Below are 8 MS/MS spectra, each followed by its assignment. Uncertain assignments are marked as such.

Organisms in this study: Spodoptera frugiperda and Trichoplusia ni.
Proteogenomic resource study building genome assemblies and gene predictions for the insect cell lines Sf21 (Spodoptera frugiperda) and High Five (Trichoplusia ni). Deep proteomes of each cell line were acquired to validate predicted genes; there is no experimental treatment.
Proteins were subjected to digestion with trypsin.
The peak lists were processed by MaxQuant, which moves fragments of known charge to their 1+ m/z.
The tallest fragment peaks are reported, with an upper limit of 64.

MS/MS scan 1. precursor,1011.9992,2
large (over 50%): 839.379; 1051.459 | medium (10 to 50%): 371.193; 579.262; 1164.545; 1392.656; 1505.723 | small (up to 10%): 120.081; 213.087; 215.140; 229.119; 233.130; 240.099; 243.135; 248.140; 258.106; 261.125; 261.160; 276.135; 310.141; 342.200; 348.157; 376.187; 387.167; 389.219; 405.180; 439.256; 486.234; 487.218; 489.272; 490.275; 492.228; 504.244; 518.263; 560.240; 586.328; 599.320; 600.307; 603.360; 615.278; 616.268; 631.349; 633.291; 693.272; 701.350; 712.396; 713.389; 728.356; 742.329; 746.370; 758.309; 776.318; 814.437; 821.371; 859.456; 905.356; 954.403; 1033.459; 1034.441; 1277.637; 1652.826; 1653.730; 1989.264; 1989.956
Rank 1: IEQFLDLLPDPYSSEEK, probability 0.99
Ions assigned:
492.228 y4
579.262 y5
742.329 y6
839.379 y7
954.403 y8
1051.459 y9
1164.545 y10
1277.637 y11
1392.656 y12
1505.723 y13
1652.826 y14
243.135 b2
371.193 b3
518.263 b4
631.349 b5
746.370 b6
859.456 b7
821.371 y7-H2O
1033.459 y9-H2O
1034.441 y9-NH3
728.356 b6-H2O
215.140 a2
213.087 int PD
229.119 int LD
233.130 int PY-CO
248.140 int QF-CO
261.125 int PY
261.160 int FL
276.135 int QF
310.141 int PDP
342.200 int LDL
348.157 int PYS
376.187 int FLD
387.167 int EQF-H2O
389.219 int QFL
405.180 int EQF
439.256 int DLLP
489.272 int FLDL
504.244 int QFLD
560.240 int PDPYS
693.272 int PYSSEE
120.081 immonium F

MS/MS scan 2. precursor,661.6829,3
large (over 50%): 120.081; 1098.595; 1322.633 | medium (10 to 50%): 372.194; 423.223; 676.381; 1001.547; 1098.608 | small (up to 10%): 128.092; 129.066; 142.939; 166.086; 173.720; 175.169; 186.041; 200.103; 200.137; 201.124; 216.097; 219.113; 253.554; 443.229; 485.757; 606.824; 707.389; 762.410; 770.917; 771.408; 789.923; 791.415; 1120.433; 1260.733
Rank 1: (-17.03)-QLFAQVTNPPIDPFREK, probability 0.90
Ions assigned:
676.381 y5
791.415 y6
1001.547 y8
1098.595 y9
606.824 y10++
770.917 y13++
372.194 b3
443.229 b4
771.408 b7
762.410 y13-NH3++
200.103 int AQ
201.124 int VT
219.113 int FA
423.223 int PPID
120.081 immonium F

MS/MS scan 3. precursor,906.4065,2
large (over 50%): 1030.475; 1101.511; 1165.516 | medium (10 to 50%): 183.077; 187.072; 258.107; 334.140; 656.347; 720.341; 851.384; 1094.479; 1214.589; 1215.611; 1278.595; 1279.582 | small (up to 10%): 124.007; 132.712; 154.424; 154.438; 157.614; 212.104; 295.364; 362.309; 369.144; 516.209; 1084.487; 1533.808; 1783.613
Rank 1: EAGEFLANEMGQM(+15.99)VNR, probability 0.85
Ions assigned:
720.341 y6
851.384 y7
1094.479 y9
1165.516 y10
1278.595 y11
258.107 b3
656.347 y6-CH4SO
1030.475 y9-CH4SO
1101.511 y10-CH4SO
1214.589 y11-CH4SO
183.077 b2-H2O
369.144 b4-H2O
516.209 b5-H2O
334.140 int GEF

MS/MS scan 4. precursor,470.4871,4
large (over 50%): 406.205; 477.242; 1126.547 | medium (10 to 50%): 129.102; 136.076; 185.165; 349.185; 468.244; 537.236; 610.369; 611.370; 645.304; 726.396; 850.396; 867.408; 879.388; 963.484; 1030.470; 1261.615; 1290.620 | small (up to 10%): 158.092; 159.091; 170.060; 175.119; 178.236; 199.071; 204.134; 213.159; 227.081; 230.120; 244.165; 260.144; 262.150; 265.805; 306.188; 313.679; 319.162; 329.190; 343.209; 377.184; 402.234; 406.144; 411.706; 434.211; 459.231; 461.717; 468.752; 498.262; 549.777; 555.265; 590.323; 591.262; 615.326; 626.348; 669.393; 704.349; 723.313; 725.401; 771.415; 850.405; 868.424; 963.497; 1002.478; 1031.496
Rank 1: MKPNQNHIYYIAGSSR, probability 0.99
Ions assigned:
175.119 y1
262.150 y2
349.185 y3
406.205 y4
477.242 y5
590.323 y6
260.144 b2
850.396 b7
963.484 b8
1126.547 b9
645.304 b10++
468.244 b11+++
158.092 y1-NH3
459.231 y5-H2O
230.120 y5-H2O++
555.265 b9-NH3++
591.262 int PNQNH
704.349 int PNQNHI
136.076 immonium Y

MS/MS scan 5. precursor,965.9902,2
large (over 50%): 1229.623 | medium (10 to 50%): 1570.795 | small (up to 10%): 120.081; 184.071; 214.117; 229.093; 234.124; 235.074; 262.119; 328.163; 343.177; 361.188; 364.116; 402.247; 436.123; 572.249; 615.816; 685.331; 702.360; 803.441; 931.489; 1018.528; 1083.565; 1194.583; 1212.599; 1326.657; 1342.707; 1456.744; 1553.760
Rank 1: NFVNNLPNSQSSNINLR, probability 0.99
Ions assigned:
402.247 y3
803.441 y7
931.489 y8
1018.528 y9
1229.623 y11
1342.707 y12
1456.744 y13
1570.795 y14
262.119 b2
361.188 b3
702.360 b6
1212.599 y11-NH3
1553.760 y14-NH3
343.177 b3-H2O
572.249 b5-NH3
685.331 b6-NH3
234.124 a2
214.117 int VN
229.093 int NN
328.163 int VNN
120.081 immonium F

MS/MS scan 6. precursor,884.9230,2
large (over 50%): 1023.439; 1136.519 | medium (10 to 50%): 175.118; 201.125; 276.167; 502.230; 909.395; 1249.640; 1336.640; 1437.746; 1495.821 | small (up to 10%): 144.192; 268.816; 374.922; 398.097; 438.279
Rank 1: ISMTSILNSTENSDTR, probability 0.90
Ions assigned:
175.118 y1
276.167 y2
909.395 y8
1023.439 y9
1136.519 y10
1336.640 y12
201.125 b2
502.230 b5-H2O

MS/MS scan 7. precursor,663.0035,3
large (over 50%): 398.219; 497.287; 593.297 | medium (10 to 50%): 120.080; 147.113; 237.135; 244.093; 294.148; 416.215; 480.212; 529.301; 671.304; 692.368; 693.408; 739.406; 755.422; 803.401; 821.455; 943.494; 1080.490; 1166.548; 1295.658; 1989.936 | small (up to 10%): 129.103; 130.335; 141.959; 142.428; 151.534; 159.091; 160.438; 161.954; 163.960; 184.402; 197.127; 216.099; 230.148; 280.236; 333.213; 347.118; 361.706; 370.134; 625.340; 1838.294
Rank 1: FLHVPVQSGSDQVLADM(+15.99)K, probability 0.95
Ions assigned:
147.113 y1
294.148 y2
480.212 y4
593.297 y5
692.368 y6
398.219 b3
497.287 b4
693.408 b6
129.103 y1-H2O
230.148 y2-CH4SO
416.215 y4-CH4SO
529.301 y5-CH4SO
803.401 y7-NH3
197.127 int VP
216.099 int QS
237.135 int HV
244.093 int DQ
347.118 int SGSD
120.080 immonium F

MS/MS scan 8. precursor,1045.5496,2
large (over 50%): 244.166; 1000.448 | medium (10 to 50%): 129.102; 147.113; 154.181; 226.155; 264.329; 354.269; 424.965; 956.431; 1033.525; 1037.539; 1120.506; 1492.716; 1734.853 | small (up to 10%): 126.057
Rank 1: KLVEQYGSQWAETNVIPK, probability 0.60
Ions assigned:
147.113 y1
244.166 y2
1492.716 y13
1033.525 b9
129.102 y1-H2O
226.155 y2-H2O